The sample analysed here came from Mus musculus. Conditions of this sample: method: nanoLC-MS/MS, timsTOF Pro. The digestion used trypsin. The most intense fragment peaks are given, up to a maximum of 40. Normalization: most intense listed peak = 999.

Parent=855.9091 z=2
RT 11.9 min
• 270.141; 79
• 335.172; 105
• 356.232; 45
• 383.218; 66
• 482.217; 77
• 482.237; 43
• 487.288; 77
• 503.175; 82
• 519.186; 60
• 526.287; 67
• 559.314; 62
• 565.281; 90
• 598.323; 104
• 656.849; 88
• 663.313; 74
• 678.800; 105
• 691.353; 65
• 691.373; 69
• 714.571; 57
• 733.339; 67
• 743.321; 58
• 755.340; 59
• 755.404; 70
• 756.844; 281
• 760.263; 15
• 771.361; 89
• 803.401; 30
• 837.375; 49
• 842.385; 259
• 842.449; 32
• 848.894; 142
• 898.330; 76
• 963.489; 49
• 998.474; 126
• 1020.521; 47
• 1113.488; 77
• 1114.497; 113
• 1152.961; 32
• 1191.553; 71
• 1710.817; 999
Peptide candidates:
1) VVVGDQDGVVTC[Carbamidomethyl]FGMK: very high
PTMs: carbamidomethylation on C12; Precursor mass error: -4.7 ppm; Backbone bonds with an ion: 8 of 15; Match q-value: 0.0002; Protein match: Bardet-Biedl syndrome 7 protein homolog (Bbs7, B1ATV5); Order taken from the database: V3-G4, D5-Q6, G8-V9, T11-C12, G14-K16
Peaks accounted for: 1710.817 -> p, 756.844 -> y14(2+), 842.385 -> y7, 998.474 -> y9, 335.172 -> y3, 678.800 -> y12(2+), 598.323 -> b6, 1113.488 -> y10, 743.321 -> y6, 482.237 -> y4